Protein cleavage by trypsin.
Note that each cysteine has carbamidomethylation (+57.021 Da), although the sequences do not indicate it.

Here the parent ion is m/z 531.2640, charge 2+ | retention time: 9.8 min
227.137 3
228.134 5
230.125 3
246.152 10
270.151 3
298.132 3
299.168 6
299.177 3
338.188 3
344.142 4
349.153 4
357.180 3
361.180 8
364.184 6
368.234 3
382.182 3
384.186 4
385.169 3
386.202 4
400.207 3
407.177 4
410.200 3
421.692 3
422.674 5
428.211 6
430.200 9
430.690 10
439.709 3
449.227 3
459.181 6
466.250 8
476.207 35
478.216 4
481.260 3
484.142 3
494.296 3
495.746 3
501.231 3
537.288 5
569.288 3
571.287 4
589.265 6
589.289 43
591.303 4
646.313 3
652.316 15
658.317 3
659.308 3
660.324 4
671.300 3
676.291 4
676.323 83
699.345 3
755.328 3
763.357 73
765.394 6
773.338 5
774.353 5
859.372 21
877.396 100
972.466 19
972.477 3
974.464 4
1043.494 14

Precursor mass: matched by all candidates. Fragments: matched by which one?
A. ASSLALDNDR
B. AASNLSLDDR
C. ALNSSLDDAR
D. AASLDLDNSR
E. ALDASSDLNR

Candidate C, ALNSSLDDAR.

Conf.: 99%
Matched peaks: 877.40 is y8, 676.32 is y6, 763.36 is y7, 589.29 is y5, 476.21 is y4, 859.37 is y8-18, 246.15 is y2, 430.69 is y8-17^2, 430.20 is y8-18^2, 361.18 is y3, 459.18 is y4-17, 299.17 is b3, 228.13 is int. LN, 386.20 is b4, 344.14 is int. LDD, 571.29 is y5-18, 658.32 is y6-18, 972.48 is y9-18, 382.18 is y7^2, 569.29 is b6-17, 659.31 is y6-17, 495.75 is y9^2